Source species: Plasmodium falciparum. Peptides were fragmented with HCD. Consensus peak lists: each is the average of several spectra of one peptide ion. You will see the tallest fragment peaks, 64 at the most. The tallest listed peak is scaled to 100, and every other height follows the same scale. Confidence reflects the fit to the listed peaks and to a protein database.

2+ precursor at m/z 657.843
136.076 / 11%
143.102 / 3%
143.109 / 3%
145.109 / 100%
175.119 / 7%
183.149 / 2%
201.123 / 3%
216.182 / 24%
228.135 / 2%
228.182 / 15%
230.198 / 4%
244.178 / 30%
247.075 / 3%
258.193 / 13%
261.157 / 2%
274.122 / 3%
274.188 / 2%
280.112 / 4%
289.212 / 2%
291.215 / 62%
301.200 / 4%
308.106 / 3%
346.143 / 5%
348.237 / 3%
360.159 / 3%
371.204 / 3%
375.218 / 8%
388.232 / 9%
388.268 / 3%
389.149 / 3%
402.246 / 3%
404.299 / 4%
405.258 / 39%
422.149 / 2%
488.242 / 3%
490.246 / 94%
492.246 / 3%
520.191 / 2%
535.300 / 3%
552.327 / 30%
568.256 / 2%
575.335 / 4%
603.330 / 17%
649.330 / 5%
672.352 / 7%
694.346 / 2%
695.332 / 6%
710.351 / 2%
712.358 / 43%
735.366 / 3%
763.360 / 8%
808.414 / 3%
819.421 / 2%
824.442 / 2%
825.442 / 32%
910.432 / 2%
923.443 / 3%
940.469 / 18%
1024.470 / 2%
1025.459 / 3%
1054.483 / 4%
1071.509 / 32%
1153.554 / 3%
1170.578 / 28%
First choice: [iTRAQ4plex]-VMDIC[Carbamidomethyl]FNK[iTRAQ4plex], 0.99
PTMs: an iTRAQ 4-plex tag on the N-terminus, carbamidomethylation on C5 and an iTRAQ 4-plex tag on K8
Order not fixed by the main ion series: none
Fragment ions:
136.076 / 11% <none>
143.102 / 3% <none>
143.109 / 3% <none>
145.109 / 100% <intact tag>
175.119 / 7% <none>
183.149 / 2% <none>
201.123 / 3% <none>
216.182 / 24% <a(1)>
228.135 / 2% <none>
228.182 / 15% <none>
230.198 / 4% <none>
244.178 / 30% <b(1)>
247.075 / 3% <internal MD>
258.193 / 13% <none>
261.157 / 2% <none>
274.122 / 3% <internal IC[Carbamidomethyl]>
274.188 / 2% <y(1)-NH3>
280.112 / 4% <internal C[Carbamidomethyl]F-CO>
289.212 / 2% <none>
291.215 / 62% <y(1)>
301.200 / 4% <none>
308.106 / 3% <internal C[Carbamidomethyl]F>
346.143 / 5% <none>
348.237 / 3% <none>
360.159 / 3% <internal MDI>
371.204 / 3% <none>
375.218 / 8% <b(2)>
388.232 / 9% <y(2)-NH3>
388.268 / 3% <none>
389.149 / 3% <internal DIC[Carbamidomethyl]>
402.246 / 3% <none>
404.299 / 4% <none>
405.258 / 39% <y(2)>
422.149 / 2% <internal C[Carbamidomethyl]FN>
488.242 / 3% <none>
490.246 / 94% <b(3)>
492.246 / 3% <none>
520.191 / 2% <internal MDIC[Carbamidomethyl]>
535.300 / 3% <y(3)-NH3>
552.327 / 30% <y(3)>
568.256 / 2% <none>
575.335 / 4% <a(4)>
603.330 / 17% <b(4)>
649.330 / 5% <precursor-NH3(2+)>
672.352 / 7% <none>
694.346 / 2% <y(4)-H2O>
695.332 / 6% <y(4)-NH3>
710.351 / 2% <none>
712.358 / 43% <y(4)>
735.366 / 3% <a(5)>
763.360 / 8% <b(5)>
808.414 / 3% <y(5)-NH3>
819.421 / 2% <none>
824.442 / 2% <none>
825.442 / 32% <y(5)>
910.432 / 2% <b(6)>
923.443 / 3% <y(6)-NH3>
940.469 / 18% <y(6)>
1024.470 / 2% <b(7)>
1025.459 / 3% <none>
1054.483 / 4% <y(7)-NH3>
1071.509 / 32% <y(7)>
1153.554 / 3% <none>
1170.578 / 28% <none>